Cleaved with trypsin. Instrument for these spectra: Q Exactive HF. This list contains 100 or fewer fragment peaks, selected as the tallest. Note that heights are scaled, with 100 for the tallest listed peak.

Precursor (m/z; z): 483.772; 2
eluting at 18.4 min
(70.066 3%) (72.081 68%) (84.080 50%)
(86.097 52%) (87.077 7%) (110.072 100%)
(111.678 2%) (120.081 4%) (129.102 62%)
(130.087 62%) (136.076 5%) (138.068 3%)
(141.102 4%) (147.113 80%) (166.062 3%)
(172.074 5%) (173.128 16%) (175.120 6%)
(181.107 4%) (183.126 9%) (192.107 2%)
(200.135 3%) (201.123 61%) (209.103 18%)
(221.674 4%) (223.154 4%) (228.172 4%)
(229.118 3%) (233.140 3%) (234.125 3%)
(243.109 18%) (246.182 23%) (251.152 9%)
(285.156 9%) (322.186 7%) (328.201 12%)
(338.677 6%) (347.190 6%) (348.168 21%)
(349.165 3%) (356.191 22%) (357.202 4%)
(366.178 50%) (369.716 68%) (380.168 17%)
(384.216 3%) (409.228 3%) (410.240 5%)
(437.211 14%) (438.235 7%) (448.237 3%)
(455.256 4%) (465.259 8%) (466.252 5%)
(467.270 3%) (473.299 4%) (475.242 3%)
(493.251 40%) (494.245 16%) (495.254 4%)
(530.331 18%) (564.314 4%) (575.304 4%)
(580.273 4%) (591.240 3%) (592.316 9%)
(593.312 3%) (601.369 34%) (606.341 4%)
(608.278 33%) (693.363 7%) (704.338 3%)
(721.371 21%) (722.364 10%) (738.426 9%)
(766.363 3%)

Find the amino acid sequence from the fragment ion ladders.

Precursor record: m/z 483.772 | charge 2+ | neutral mass 965.529 Da.

y fragments, read from the C-terminus, starting with one water and one proton (19.018):
y1 147.113: +128.095 = K
y2 246.182: +99.069 = V
y4 473.299: +227.117 = maybe L/I + N, or Q + V; order not shown
y5 530.331: +57.032 = G
y6 601.369: +71.038 = A
y7 738.426: +137.057 = H
From the end of the y ladder to the whole peptide (MH+): 228.11 = maybe D + L/I, or E + V, or M + P; order not shown

Reading the b ions from the N-terminus, with a proton (1.007) as the start:
b2 229.118: +228.111 = maybe D + L/I, or E + V, or M + P; order not shown
b3 366.178: +137.060 = H
b4 437.211: +71.033 = A
b5 494.245: +57.034 = G
b6 608.278: +114.033 = N
b7 721.371: +113.093 = L/I
(MH+ - H2O) less the final b ion: 227.16 = maybe A + R, or K + V; order not shown

Result: [228.111 Da]HAGNLVK, incomplete where a mass is shown. Each L may be isoleucine.

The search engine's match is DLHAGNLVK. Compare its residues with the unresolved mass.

DL weighs 228.111, for the gap of 228.111.
Its calculated mass is 965.529 Da, and the precursor gives 965.529.

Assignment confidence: confident, 99%
Assignments:
110.07 → imm(H)
147.11 → y1
72.08 → imm(V)
369.72 → y7++
130.09 → y1-NH3
129.10 → y1-H2O
201.12 → a2
86.10 → imm(L/I)
366.18 → b3
84.08 → imm(K-NH3)
601.37 → y6
608.28 → b6
246.18 → y2
356.19 → internal AGNL
348.17 → b3-H2O
721.37 → b7
243.11 → internal AGN
209.10 → internal HA
530.33 → y5
380.17 → internal HAGN
494.25 → b5
437.21 → b4
251.15 → internal LH
285.16 → internal GNL
738.43 → y7
322.19 → internal LHA
223.15 → internal LH-CO
228.17 → y2-H2O
181.11 → internal HA-CO
473.30 → y4
229.12 → b2
704.34 → b7-NH3